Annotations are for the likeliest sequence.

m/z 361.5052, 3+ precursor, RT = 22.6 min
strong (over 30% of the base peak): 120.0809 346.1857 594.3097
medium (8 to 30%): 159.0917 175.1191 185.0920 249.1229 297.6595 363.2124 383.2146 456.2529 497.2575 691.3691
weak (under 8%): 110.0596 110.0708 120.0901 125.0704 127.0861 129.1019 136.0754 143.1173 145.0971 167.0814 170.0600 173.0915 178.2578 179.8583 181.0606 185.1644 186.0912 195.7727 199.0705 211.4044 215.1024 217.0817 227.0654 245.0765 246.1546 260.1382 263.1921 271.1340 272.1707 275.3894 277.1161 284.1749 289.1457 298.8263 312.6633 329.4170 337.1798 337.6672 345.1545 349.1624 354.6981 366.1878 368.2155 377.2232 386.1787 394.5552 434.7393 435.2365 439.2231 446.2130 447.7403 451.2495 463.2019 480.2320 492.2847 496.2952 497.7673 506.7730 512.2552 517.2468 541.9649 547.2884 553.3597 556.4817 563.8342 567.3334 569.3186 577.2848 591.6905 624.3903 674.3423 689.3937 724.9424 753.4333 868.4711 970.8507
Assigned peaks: y1 = 175.1191 | y2 = 246.1546 | y3 = 383.2146 | y4 = 497.2575 | y5 = 594.3097 | y5^2 = 297.6595 | y6 = 691.3691 | y6^2 = 346.1857 | b2 = 277.1161 | y3-NH3 = 366.1878 | y4-NH3 = 480.2320 | y5-NH3 = 577.2848 | y5-NH3^2 = 289.1457 | y6-NH3 = 674.3423 | y6-NH3^2 = 337.6672 | a2 = 249.1229 | ED-CO internal = 217.0817 | ED-H2O internal = 227.0654 | ED internal = 245.0765 | PNH internal = 349.1624 | PPNH internal = 446.2130 | H immonium = 110.0708 | F immonium = 120.0809
Candidate: FEDPPNHAR
Confidence in the match: 0.99
Not ruled out: none
Mods: none | Chemical formula: C47H67N15O15 | Theoretical neutral mass: 1081.4941 Da | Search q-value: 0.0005 | From protein: DNA (cytosine-5)-methyltransferase 1 (DNMT1, P26358) | Position in protein: 1096-1104 | Protein's organism: Homo sapiens | Measured neutral mass: 1081.494 Da | Order taken from the database: F1-E2

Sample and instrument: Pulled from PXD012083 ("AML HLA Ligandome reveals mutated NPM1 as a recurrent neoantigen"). The origin of the sample is Homo sapiens. The study profiles HLA class I and class II (HLA-DR) ligandomes of primary acute myeloid leukemia tumor samples and two AML cell lines to look for endogenous neoantigens from recurrent shared mutations such as NPM1. Thirteen patient PBMC samples were each measured three times with complementary acquisition methods on an Orbitrap Elite, and the cell lines were measured on a Fusion Lumos. The sample: clinical group: acute myeloid leukemia; extract: HLA-bound peptides (immunoprecipitation). Protease treatment was omitted before the peptides were measured. Dissociation method: HCD.